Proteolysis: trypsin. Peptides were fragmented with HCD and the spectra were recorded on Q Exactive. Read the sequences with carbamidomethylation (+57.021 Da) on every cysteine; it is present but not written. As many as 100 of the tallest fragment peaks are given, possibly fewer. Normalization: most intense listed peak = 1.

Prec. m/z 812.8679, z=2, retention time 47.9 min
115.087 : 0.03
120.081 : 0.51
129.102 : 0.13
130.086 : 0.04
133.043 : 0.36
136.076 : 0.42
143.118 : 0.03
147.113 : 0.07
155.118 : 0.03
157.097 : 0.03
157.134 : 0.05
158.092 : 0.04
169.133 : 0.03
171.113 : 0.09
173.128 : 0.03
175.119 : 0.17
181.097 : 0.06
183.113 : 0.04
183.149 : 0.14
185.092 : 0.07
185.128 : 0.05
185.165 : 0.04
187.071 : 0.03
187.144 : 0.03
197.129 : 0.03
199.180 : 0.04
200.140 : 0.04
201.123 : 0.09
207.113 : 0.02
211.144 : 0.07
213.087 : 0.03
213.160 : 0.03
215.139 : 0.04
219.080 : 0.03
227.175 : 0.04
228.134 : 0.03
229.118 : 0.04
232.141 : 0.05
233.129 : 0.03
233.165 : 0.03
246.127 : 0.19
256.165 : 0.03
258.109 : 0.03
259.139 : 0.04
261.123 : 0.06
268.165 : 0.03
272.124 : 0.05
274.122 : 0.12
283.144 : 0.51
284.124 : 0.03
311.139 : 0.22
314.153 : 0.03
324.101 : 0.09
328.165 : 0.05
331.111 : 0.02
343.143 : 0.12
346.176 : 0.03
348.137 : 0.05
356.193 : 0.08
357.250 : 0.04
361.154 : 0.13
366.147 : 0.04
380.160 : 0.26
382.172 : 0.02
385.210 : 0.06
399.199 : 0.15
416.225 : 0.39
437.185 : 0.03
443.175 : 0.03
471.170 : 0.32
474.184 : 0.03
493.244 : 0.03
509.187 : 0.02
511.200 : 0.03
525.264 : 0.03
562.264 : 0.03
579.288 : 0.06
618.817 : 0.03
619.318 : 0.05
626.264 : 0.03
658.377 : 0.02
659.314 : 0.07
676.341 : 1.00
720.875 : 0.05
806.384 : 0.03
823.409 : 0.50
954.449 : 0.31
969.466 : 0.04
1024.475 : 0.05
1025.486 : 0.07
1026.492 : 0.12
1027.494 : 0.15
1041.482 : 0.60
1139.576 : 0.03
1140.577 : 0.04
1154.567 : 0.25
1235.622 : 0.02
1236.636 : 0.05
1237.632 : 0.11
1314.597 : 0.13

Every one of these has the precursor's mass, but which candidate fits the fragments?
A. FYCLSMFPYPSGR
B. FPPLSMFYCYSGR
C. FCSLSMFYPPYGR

A - FYCLSMFPYPSGR. Matched fragment ions of the b and y series: 12 for A, 2 for B and 3 for C.

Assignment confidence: 99%
Interpreted peaks:
ion	m/z
imm(F)	120.081
imm(C(cam))	133.043
imm(Y)	136.076
int(PS-CO)	157.097
y(1)-NH3	158.092
int(LS-CO)	173.128
y(1)	175.119
int(LS-H2O)	183.113
int(PS)	185.092
int(LS)	201.123
int(SM)	219.080
y(2)	232.141
int(PY-CO)	233.129
int(CL-CO)	246.127
int(PY)	261.123
int(CL)	274.122
a(2)	283.144
b(2)	311.139
int(YC)	324.101
int(CLS-H2O)	343.143
int(SMF-H2O)	348.137
int(CLS)	361.154
int(SMF)	366.147
y(4)-NH3	399.199
y(4)	416.225
int(YCL)	437.185
a(3)	443.175
b(3)	471.170
y(5)-NH3	562.264
y(5)	579.288
y(6)-NH3	659.314
y(6)	676.341
y(7)-NH3	806.384
y(7)	823.409
y(8)	954.449
y(9)	1041.482
y(10)	1154.567
y(11)	1314.597